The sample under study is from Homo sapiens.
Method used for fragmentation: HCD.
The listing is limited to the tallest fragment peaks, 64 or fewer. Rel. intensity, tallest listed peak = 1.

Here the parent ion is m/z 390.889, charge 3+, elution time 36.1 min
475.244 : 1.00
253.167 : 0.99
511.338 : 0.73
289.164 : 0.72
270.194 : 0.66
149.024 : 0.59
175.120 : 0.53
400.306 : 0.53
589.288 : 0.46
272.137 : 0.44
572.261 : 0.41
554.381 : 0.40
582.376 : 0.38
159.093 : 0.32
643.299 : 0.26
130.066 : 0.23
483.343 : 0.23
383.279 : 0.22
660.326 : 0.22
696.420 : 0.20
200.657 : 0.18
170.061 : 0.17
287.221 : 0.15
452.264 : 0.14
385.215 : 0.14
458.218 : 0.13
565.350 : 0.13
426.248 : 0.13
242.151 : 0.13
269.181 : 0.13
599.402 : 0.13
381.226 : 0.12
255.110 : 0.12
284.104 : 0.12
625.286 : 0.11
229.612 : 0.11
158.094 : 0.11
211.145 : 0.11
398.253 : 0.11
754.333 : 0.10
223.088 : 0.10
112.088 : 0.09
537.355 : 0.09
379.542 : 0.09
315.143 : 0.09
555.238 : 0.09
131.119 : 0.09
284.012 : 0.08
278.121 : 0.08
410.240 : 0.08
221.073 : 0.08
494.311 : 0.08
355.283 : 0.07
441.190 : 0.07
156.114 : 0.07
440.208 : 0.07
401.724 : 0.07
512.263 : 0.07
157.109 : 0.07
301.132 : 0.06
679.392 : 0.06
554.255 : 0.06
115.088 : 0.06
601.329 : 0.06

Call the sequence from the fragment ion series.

For precursor m/z 390.889 and charge 3+: neutral mass 1169.645 Da.

y ladder, read from the C-terminal end, beginning with water plus a proton (19.018):
y1 175.120: +156.102 = R
y2 289.164: +114.044 = N
y3 475.244: +186.080 = W
y4 589.288: +114.044 = N
y5 660.326: +71.038 = A
The whole peptide (MH+) lies 510.33 above the last y ion, matching residues not identified by this step

b ions: N-terminus first, starting mass one proton (1.007):
b2 270.194: +269.187 = a gap that may be L/I + R (this step gives no order)
b3 383.279: +113.085 = L/I
b4 511.338: +128.059 = Q
b5 582.376: +71.038 = A
b6 696.420: +114.044 = N
From the last b ion up to MH+ less water: 456.22 = residues not identified by this step

That gives {269.187}LQANWNR; these steps do not settle the rest. Read L as L or I.

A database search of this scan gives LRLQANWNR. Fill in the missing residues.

LR weighs 269.185, for the gap of 269.187.
The peptide's calculated mass is 1169.642 Da.

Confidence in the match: high
Matched peaks:
- immonium R-17, 112.088
- y1-18, 157.109
- y1-17, 158.094
- immonium W, 159.093
- y1, 175.120
- y3-17^2+, 229.612
- internal LQ, 242.151
- b2-17, 253.167
- b2, 270.194
- y2-17, 272.137
- y2, 289.164
- internal NW, 301.132
- a3, 355.283
- b3, 383.279
- prec-17^3+, 385.215
- internal RLQ, 398.253
- y3-17, 458.218
- y3, 475.244
- a4, 483.343
- b4-17, 494.311
- b4, 511.338
- a5, 554.381
- b5-17, 565.350
- y4-17, 572.261
- b5, 582.376
- y4, 589.288
- y5-17, 643.299
- y5, 660.326
- b6-17, 679.392
- b6, 696.420